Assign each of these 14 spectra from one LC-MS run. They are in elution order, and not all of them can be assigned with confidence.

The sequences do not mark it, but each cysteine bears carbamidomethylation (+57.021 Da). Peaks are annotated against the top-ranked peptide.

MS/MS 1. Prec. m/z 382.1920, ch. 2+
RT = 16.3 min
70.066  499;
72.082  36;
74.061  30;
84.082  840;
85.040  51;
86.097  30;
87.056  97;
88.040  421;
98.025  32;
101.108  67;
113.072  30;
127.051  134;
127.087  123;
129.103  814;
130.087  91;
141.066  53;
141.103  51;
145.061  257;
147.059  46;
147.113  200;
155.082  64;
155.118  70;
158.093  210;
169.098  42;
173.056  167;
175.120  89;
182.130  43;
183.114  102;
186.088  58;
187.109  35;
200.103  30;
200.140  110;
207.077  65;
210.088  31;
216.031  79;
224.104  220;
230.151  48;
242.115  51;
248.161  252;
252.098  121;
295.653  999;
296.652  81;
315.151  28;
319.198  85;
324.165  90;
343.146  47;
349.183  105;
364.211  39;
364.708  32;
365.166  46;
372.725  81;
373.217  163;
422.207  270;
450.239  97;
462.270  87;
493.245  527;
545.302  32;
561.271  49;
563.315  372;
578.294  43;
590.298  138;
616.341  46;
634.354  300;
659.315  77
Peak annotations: 74.061 (imm T), 84.082 (imm K-17), 87.056 (a1), 101.108 (imm K), 129.103 (y1-18), 130.087 (y1-17), 147.113 (y1), 158.093 (a2), 186.088 (b2), 230.151 (y2-18), 248.161 (y2), 319.198 (y3), 450.239 (y4), 561.271 (y5-17), 578.294 (y5)
Peptide call: NAQMATK
Probability correct: 90%
Modifications: none
Monoisotopic mass: 762.3694 Da
Precursor mass error: +0.0 ppm
Intensity explained: 31%
Measured neutral mass: 762.369 Da

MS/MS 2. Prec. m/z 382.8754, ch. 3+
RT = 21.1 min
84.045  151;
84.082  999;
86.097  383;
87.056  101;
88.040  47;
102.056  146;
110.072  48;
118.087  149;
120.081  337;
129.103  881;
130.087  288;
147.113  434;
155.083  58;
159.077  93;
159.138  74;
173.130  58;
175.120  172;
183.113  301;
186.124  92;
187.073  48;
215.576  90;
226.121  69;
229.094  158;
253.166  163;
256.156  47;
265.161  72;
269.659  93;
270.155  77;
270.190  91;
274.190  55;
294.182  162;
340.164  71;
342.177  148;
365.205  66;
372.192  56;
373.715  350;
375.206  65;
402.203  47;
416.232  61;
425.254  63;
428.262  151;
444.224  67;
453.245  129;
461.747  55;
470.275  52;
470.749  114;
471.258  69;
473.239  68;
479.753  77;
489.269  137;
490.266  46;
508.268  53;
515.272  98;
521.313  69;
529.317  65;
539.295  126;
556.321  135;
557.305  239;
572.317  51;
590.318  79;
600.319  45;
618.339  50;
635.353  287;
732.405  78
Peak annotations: 84.045 (imm E-18), 84.082 (imm K-17), 86.097 (imm L/I), 88.040 (imm D), 102.056 (imm E), 118.087 (y1), 186.124 (b3(2+)), 253.166 (b2-17), 270.155 (b5-18(2+)), 270.190 (b2), 428.262 (b4), 444.224 (int RTGE), 470.749 (b9-18(2+)), 471.258 (y5-18), 479.753 (b9(2+)), 489.269 (y5), 508.268 (y10-18(2+)), 515.272 (b10(2+)), 539.295 (b5-18), 557.305 (b5), 590.318 (y6)
Peptide call: IRTGETGKDAV
Probability correct: 99%
Modifications: none
Monoisotopic mass: 1145.6041 Da
Precursor mass error: +0.3 ppm
Intensity explained: 38%
Measured neutral mass: 1145.604 Da

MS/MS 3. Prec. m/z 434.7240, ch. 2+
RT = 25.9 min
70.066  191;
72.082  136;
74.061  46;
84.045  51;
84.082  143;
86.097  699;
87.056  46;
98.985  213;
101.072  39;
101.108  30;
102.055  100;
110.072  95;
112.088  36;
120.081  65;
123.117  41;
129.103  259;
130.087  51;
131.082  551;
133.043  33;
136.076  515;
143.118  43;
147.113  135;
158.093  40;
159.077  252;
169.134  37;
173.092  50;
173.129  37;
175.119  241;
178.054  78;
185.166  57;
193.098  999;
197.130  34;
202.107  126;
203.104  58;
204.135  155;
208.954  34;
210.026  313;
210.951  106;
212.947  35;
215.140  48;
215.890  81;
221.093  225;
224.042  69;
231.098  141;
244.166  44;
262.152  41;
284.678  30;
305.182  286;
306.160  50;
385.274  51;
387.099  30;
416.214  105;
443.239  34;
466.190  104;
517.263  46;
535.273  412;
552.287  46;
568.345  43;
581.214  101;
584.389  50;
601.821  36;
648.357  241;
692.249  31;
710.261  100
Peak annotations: 74.061 (imm T), 84.045 (imm E-18), 84.082 (imm K-17), 86.097 (imm L/I), 101.108 (imm K), 102.055 (imm E), 129.103 (y1-18), 130.087 (y1-17), 131.082 (int TG-28), 136.076 (imm Y), 147.113 (y1), 159.077 (int TG), 193.098 (a2), 197.130 (int IT-18), 203.104 (int TE-28), 204.135 (y2), 215.140 (int IT), 221.093 (b2), 231.098 (int TE), 305.182 (y3), 416.214 (y4-18), 517.263 (y5-18), 535.273 (y5), 648.357 (y6)
Peptide call: GYITETGK
Probability correct: 98%
Modifications: none
Monoisotopic mass: 867.4338 Da
Precursor mass error: -0.4 ppm
Intensity explained: 65%
Measured neutral mass: 867.433 Da

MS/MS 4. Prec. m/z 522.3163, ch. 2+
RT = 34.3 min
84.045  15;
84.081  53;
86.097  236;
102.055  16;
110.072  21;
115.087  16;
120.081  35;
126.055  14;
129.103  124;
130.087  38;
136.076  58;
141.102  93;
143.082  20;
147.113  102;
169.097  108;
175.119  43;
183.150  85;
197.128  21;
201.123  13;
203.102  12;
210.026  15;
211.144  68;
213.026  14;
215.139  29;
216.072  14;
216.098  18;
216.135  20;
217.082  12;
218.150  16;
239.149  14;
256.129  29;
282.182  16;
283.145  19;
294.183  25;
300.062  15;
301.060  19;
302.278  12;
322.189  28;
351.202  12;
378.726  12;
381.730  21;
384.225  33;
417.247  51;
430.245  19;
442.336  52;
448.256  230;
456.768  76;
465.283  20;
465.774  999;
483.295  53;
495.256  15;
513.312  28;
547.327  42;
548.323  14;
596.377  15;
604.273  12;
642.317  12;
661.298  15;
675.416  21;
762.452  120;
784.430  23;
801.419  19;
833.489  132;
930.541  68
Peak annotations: 84.081 (imm K-17), 86.097 (imm L/I), 120.081 (imm F), 129.103 (y1-18), 130.087 (y1-17), 141.102 (int PA-28), 147.113 (y1), 169.097 (int PA), 183.150 (a2), 197.128 (int VP), 211.144 (b2), 216.135 (int SK), 256.129 (int PAS), 282.182 (b3), 294.183 (y2), 351.202 (y3), 381.730 (y7(2+)), 384.225 (int PASK), 417.247 (y8(2+)), 430.245 (y4-18), 448.256 (y4), 456.768 (y9-18(2+)), 465.774 (y9(2+)), 483.295 (int PASKV), 513.312 (prec-18(2+)), 547.327 (y5), 596.377 (b6), 675.416 (y6), 762.452 (y7), 833.489 (y8), 930.541 (y9)
Peptide call: IPASKVPGFK
Probability correct: 99%
Modifications: none
Monoisotopic mass: 1042.6175 Da
Precursor mass error: +0.5 ppm
Intensity explained: 82%
Measured neutral mass: 1042.618 Da

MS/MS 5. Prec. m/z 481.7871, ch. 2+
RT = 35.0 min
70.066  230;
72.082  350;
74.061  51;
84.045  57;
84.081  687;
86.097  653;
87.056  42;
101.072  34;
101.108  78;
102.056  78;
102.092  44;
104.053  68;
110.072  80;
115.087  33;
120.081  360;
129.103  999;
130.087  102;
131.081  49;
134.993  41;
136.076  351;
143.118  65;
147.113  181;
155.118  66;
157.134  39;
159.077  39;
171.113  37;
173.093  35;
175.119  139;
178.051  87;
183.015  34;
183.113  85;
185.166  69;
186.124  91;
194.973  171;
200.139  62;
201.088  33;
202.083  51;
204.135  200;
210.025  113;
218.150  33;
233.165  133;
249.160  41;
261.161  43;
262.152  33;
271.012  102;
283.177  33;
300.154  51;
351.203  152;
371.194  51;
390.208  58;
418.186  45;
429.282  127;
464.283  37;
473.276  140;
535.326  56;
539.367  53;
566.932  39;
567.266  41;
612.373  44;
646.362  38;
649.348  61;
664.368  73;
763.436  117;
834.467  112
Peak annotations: 72.082 (imm V), 84.045 (imm E-18), 84.081 (imm K-17), 86.097 (imm L/I), 101.108 (a1), 102.056 (imm E), 120.081 (imm F), 129.103 (y1-18), 130.087 (y1-17), 147.113 (y1), 183.113 (b2-17), 186.124 (y2-18), 200.139 (b2), 204.135 (y2), 300.154 (int AVE), 351.203 (y3), 371.194 (int AVEA), 464.283 (y4), 473.276 (prec-17(2+)), 535.326 (y5), 612.373 (b6), 646.362 (y6-18), 664.368 (y6), 763.436 (y7), 834.467 (y8)
Peptide call: KAVEALFGK
Probability correct: 99%
Modifications: none
Monoisotopic mass: 961.5597 Da
Precursor mass error: -0.0 ppm
Intensity explained: 63%
Measured neutral mass: 961.560 Da

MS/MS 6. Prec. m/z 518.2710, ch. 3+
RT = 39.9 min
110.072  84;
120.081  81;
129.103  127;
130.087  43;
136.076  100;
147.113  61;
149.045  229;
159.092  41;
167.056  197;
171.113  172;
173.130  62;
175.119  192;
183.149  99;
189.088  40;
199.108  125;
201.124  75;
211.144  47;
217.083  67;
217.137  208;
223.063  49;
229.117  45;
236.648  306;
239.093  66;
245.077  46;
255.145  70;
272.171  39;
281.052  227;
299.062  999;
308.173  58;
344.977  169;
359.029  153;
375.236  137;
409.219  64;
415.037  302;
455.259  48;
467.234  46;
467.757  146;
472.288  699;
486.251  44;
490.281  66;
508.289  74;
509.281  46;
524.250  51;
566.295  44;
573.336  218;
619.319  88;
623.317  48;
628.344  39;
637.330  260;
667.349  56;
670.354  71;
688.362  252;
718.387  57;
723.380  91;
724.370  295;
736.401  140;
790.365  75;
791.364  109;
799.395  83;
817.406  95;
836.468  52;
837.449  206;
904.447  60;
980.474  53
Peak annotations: 110.072 (imm H), 171.113 (b2), 175.119 (y1), 236.648 (y4(2+)), 308.173 (b3), 375.236 (y3), 409.219 (b4), 455.259 (y4-17), 472.288 (y4), 490.281 (b5-18), 508.289 (b5), 573.336 (y5), 619.319 (b6-18), 623.317 (y11(2+)), 637.330 (b6), 670.354 (y6-18), 688.362 (y6), 718.387 (b7-18), 736.401 (b7), 799.395 (y7-18), 817.406 (y7), 980.474 (b9)
Peptide call: IGHTVEVEDTPSIR
Probability correct: 99%
Modifications: none
Monoisotopic mass: 1551.7893 Da
Precursor mass error: +1.2 ppm
Intensity explained: 39%
Measured neutral mass: 1551.791 Da

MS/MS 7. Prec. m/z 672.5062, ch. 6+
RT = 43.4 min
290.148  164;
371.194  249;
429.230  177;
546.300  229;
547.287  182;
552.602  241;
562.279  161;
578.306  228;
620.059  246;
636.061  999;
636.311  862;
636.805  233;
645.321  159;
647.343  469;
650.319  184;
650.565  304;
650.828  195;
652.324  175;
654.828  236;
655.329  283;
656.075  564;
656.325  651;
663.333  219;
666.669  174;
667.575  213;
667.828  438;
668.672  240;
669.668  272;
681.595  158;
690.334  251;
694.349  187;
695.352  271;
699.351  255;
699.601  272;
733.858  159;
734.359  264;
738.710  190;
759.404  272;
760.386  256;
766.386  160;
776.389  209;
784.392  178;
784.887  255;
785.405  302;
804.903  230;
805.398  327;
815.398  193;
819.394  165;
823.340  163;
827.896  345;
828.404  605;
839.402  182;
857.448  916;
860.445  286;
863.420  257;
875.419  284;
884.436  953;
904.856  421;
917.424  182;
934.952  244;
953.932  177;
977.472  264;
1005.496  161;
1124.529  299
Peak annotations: 290.148 (y2), 546.300 (y5), 578.306 (b5), 647.343 (y6), 654.828 (y12(2+)), 655.329 (y12(2+) iso1), 668.672 (b19(3+)), 669.668 (prec-17(6+)), 695.352 (y13-18(2+)), 738.710 (b21(3+)), 776.389 (y7), 784.392 (b22(3+)), 804.903 (y15(2+)), 815.398 (b16-18(2+)), 863.420 (y8), 875.419 (b8-18), 977.472 (y9), 1005.496 (y19-17(2+)), 1124.529 (y10)
Peptide call: HTKPNPM[Oxidation]AGNQGGIVEREAPIHASNVAIFNSETGKADR
Probability correct: 90%
Modifications: oxidation on M7
Monoisotopic mass: 4028.9875 Da
Precursor mass error: +1.5 ppm
Intensity explained: 24%
Measured neutral mass: 4028.994 Da

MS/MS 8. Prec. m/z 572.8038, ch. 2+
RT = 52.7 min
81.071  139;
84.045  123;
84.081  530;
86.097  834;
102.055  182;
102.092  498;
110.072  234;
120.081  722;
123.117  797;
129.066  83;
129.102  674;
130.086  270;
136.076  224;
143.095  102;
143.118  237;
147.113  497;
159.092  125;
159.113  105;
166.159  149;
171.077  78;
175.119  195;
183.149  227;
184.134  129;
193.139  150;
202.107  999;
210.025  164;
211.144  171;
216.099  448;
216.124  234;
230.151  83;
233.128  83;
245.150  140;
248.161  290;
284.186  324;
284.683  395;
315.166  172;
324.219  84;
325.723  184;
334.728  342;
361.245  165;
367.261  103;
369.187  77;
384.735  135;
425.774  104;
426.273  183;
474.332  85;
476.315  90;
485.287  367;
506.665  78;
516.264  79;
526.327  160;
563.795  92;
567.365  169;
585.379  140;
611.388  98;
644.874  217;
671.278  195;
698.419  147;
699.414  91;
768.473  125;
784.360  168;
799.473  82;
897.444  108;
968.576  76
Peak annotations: 84.045 (a1), 84.081 (imm K-17), 86.097 (imm L/I), 110.072 (imm H), 120.081 (imm F), 129.102 (y1-18), 130.086 (y1-17), 147.113 (y1), 171.077 (a2), 230.151 (y2-18), 248.161 (y2), 361.245 (y3), 474.332 (y4), 563.795 (prec-18(2+)), 611.388 (y5), 671.278 (b6), 698.419 (y6), 784.360 (b7), 799.473 (y7), 897.444 (b8)
Peptide call: [Gln->pyro-Glu]-QSFTSHILTK
Probability correct: 99%
Modifications: cyclisation to pyroglutamate on the N-terminus
Monoisotopic mass: 1143.5924 Da
Precursor mass error: +0.5 ppm
Intensity explained: 37%
Measured neutral mass: 1143.593 Da

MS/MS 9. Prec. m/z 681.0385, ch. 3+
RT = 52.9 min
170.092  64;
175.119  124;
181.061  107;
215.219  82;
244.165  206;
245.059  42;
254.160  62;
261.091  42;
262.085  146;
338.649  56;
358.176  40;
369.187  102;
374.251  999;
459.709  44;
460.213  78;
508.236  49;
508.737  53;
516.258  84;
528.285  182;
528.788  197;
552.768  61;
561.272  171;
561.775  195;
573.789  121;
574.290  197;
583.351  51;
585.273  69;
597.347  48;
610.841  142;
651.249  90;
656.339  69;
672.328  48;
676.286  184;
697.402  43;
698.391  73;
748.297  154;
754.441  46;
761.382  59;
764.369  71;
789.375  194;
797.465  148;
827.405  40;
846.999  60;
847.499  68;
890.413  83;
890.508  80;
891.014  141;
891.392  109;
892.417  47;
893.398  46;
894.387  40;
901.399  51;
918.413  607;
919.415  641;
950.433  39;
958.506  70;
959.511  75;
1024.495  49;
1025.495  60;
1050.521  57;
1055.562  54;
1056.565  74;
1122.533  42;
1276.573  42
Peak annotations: 244.165 (y2), 245.059 (b2-17), 262.085 (b2), 583.351 (y10(2+)), 697.402 (y12(2+)), 797.465 (y14(2+)), 846.999 (y15(2+)), 847.499 (y15(2+) iso1), 890.508 (y16(2+)), 891.014 (y16(2+) iso1)
Peptide call: NM[Oxidation]SVSLVEHEVIKTTLPK
Probability correct: 90%
Modifications: oxidation on M2
Monoisotopic mass: 2040.0925 Da
Precursor mass error: +0.6 ppm
Intensity explained: 13%
Measured neutral mass: 2040.094 Da

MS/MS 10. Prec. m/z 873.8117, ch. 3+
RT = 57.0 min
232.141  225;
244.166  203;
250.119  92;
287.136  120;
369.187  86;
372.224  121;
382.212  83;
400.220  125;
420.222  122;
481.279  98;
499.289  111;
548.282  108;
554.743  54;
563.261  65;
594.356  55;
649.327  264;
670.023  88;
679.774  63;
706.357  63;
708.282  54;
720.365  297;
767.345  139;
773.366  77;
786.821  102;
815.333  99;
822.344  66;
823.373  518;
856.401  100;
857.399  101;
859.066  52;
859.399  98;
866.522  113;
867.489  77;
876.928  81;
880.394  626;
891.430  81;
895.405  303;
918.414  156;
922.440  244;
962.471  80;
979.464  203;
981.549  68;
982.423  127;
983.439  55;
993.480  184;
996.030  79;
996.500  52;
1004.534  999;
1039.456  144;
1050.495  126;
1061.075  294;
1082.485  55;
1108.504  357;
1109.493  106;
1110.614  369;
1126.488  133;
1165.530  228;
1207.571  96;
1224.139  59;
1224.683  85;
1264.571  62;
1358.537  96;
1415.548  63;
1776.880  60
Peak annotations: 232.141 (y2), 287.136 (b4), 372.224 (a5), 382.212 (b5-18), 400.220 (b5), 481.279 (b6-18), 499.289 (b6), 594.356 (b7-18), 996.030 (y20-17(2+)), 1004.534 (y20(2+)), 1061.075 (y21(2+)), 1110.614 (y22(2+))
Peptide call: TAGGIVLPGNAKEKPSQGEVIAVGNGR
Probability correct: 60%
Also possible: other, probability 40%
Measured neutral mass: 2618.413 Da

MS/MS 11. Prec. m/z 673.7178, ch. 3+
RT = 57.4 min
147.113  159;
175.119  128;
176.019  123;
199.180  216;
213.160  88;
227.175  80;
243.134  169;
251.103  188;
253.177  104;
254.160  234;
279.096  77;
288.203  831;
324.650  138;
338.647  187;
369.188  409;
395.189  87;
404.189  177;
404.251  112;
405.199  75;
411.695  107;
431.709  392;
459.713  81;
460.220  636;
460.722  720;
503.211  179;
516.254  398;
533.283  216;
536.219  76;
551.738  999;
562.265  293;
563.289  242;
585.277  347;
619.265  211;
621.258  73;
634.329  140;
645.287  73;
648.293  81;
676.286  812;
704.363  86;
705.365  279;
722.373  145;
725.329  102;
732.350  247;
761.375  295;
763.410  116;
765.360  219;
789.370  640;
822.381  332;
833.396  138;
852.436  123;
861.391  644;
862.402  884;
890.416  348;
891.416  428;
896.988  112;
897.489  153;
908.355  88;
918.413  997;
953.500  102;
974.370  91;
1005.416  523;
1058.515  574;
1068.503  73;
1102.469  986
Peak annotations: 147.113 (y1), 199.180 (a2), 227.175 (b2), 704.363 (y6-18), 722.373 (y6), 896.988 (y16(2+)), 897.489 (y16(2+) iso1)
Peptide call: ILTGDKVKVELTPYDLSK
Probability correct: 60%
Also possible: other, probability 40%
Measured neutral mass: 2018.132 Da

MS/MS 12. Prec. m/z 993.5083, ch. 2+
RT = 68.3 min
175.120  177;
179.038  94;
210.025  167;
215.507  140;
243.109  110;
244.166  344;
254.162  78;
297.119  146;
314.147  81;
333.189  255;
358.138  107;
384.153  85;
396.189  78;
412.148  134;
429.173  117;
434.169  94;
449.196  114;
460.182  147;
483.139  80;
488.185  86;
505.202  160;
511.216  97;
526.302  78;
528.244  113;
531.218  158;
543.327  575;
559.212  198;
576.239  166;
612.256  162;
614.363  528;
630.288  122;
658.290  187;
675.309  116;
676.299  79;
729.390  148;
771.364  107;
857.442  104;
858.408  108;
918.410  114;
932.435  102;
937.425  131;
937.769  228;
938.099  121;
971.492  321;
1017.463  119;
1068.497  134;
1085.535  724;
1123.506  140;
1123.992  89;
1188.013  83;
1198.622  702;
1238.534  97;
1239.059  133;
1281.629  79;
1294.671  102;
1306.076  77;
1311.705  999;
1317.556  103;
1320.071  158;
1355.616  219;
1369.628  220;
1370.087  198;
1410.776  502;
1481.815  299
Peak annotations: 175.120 (y1), 243.109 (int NQ), 314.147 (int GNAA), 333.189 (y3), 358.138 (int NQD), 429.173 (int NQDA), 434.169 (b4), 488.185 (b5-17), 505.202 (b5), 526.302 (y5-17), 543.327 (y5), 559.212 (b6-17), 576.239 (b6), 614.363 (y6), 658.290 (b7-17), 675.309 (b7), 729.390 (y7), 771.364 (b8-17), 857.442 (y8), 971.492 (y9), 1068.497 (y10-17), 1085.535 (y10), 1198.622 (y11), 1294.671 (y12-17), 1311.705 (y12), 1355.616 (b13-17), 1410.776 (y13), 1481.815 (y14)
Peptide call: FDGNAAVLLNNQDAPIGTR
Probability correct: 99%
Modifications: none
Monoisotopic mass: 1984.9967 Da
Precursor mass error: +2.7 ppm
Intensity explained: 61%
Measured neutral mass: 1985.002 Da

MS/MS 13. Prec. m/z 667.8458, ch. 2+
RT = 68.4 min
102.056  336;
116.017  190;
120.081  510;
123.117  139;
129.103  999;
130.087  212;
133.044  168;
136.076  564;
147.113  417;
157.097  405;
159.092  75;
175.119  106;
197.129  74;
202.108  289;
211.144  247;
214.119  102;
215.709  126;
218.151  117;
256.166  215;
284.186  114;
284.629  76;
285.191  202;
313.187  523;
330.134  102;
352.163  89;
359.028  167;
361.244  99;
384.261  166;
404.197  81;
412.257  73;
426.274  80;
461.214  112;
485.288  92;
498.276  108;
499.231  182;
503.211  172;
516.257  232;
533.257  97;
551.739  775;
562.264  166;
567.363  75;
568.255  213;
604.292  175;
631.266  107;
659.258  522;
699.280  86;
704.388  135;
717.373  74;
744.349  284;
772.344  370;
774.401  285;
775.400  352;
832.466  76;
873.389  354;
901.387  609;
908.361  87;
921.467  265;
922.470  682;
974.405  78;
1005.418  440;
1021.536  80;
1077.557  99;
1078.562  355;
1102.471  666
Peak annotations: 129.103 (y1-18), 130.087 (y1-17), 136.076 (imm Y), 147.113 (y1), 197.129 (a2), 361.244 (y3), 498.276 (y8(2+)), 503.211 (b4), 704.388 (y6), 832.466 (y7)
Peptide call: [Gln->pyro-Glu]-QIDYKDLDTLK
Probability correct: 90%
Modifications: cyclisation to pyroglutamate on the N-terminus
Monoisotopic mass: 1333.6765 Da
Precursor mass error: +0.4 ppm
Intensity explained: 18%
Measured neutral mass: 1333.677 Da
Further peaks fit a co-eluting peptide: GVVGVFGLAADEAK [z=2] - 157.097 (b2), 218.151 (y2), 256.166 (b3), 313.187 (b4), 412.257 (b5), 533.257 (y5), 604.292 (y6), 717.373 (y7), 774.401 (y8), 921.467 (y9), 1077.557 (y11)

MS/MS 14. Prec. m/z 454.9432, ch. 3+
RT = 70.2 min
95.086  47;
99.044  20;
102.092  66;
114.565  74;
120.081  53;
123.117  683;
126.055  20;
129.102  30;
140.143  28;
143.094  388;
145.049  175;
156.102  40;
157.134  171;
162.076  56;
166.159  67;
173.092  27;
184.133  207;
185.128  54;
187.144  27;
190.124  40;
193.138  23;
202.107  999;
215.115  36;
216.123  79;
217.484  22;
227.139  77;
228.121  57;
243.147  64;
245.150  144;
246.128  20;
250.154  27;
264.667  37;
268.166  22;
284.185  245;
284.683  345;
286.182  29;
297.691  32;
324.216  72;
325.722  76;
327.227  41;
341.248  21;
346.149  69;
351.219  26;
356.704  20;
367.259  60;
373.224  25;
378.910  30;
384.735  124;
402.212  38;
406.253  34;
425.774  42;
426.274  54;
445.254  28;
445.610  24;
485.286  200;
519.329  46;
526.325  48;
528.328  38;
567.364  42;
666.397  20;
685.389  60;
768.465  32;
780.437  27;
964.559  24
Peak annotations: 120.081 (imm F), 129.102 (y1-18), 157.134 (a2), 185.128 (b2), 519.329 (y4), 666.397 (y5), 780.437 (y6), 964.559 (y8)
Peptide call: ALLTALNFPFKK
Probability correct: 90%
Modifications: none
Monoisotopic mass: 1361.8071 Da
Precursor mass error: +0.5 ppm
Intensity explained: 7%
Measured neutral mass: 1361.808 Da

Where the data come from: The proteins underwent trypsin digestion. Run on Q Exactive HF-X, fragmented with HCD.